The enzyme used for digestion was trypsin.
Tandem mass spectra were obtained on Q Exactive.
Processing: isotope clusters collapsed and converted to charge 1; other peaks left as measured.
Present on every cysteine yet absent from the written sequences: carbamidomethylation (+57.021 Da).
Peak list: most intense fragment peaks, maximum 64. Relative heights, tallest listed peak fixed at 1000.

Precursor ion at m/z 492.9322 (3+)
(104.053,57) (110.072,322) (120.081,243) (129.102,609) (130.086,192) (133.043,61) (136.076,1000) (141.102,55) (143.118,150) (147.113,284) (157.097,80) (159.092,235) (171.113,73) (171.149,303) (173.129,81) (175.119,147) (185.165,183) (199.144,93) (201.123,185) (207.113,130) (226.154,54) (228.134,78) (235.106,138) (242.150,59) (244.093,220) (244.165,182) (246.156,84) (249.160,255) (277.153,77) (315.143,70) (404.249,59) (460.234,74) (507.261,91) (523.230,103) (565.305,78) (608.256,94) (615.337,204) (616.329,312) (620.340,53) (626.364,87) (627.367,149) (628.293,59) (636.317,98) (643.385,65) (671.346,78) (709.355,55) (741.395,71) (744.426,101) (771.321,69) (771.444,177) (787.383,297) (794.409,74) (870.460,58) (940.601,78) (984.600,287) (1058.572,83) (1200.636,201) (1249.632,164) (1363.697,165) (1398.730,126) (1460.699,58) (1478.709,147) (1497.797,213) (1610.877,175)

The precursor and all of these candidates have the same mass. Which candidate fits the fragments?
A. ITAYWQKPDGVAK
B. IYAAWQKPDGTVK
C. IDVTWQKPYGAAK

IYAAWQKPDGTVK, listed as B. The number of matched b and y ions is 2 for A, 9 for B and 2 for C.

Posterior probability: 0.99
Explained peaks:
147.113	y1
404.249	y4
616.329	y6
744.426	y7
1058.572	y9
565.305	y10²⁺
1200.636	y11
1363.697	y12
277.153	b2
129.102	y1-H2O
130.086	y1-NH3
249.160	a2
136.076	Y immonium
159.092	W immonium